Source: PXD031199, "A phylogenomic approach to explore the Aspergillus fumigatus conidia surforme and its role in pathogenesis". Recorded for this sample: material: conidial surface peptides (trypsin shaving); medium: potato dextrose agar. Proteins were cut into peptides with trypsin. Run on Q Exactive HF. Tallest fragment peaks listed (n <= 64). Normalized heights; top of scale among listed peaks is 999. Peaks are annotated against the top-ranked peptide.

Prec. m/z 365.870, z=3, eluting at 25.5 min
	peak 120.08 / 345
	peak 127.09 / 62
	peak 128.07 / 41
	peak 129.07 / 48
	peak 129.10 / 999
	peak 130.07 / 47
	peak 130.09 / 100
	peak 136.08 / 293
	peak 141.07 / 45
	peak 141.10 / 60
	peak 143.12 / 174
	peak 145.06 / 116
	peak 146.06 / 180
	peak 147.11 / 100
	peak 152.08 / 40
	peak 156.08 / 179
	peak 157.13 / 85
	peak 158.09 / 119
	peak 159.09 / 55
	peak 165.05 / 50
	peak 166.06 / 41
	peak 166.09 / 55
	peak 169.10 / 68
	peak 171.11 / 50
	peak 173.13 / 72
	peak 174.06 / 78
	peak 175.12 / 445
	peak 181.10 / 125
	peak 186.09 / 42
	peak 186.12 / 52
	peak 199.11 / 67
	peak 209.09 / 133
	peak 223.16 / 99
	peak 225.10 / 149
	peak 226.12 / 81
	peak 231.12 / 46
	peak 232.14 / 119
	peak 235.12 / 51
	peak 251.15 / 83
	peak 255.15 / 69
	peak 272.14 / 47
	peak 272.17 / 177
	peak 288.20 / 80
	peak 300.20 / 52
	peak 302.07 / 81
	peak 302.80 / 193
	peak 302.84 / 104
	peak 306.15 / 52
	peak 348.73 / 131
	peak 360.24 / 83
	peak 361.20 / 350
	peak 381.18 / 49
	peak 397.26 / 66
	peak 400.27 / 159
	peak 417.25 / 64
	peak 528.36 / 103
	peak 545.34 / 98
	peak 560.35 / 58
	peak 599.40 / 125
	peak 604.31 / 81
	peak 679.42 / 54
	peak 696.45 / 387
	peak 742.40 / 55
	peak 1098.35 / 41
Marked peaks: 175.12 is y1 | 272.17 is y2 | 400.27 is y3 | 528.36 is y4 | 599.40 is y5 | 300.20 is y5^2+ | 696.45 is y6 | 348.73 is y6^2+ | 397.26 is y7^2+ | 174.06 is b1 | 158.09 is y1-17 | 255.15 is y2-17 | 679.42 is y6-17 | 146.06 is a1
Leading candidate: (ac)-MEPPAKKPR [near certain]
Chemical formula: C48H82N14O13S
Measured neutral mass: 1094.588 Da
Residues the ladder does not order: none